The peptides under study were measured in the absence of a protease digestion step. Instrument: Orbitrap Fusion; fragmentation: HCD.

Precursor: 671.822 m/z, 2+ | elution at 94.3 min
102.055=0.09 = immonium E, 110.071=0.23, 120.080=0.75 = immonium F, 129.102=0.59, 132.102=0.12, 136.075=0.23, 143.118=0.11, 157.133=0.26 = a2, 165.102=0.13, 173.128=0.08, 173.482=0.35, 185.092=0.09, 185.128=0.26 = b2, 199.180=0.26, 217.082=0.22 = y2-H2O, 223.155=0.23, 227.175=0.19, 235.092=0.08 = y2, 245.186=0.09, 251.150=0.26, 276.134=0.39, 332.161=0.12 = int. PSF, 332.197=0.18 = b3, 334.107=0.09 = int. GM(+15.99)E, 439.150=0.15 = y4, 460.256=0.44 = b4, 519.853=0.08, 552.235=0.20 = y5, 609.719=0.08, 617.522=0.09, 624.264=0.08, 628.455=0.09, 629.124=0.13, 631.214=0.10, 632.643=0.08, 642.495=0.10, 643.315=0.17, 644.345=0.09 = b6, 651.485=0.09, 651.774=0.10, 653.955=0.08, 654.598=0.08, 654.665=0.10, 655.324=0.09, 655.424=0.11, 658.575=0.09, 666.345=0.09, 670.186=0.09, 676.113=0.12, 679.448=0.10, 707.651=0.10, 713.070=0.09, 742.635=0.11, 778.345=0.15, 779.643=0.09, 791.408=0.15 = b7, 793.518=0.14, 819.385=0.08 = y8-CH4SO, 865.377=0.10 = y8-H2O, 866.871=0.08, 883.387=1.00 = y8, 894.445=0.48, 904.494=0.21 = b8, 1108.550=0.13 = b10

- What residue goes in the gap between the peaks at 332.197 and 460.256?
  The interval measures 128.059 and matches glutamine (Q), residue mass 128.059.

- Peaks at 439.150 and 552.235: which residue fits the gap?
  The step is 113.085; leucine or isoleucine (L/I) has residue mass 113.084 and matches it.

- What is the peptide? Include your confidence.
  ALFQPSFLGM(+15.99)ES (confidence 99%)

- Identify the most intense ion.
  The signal at m/z 883.387 is annotated y8: the last 8 residues (PSFLGMES), charge 1+.

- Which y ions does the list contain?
  y2, y4, y5 and y8.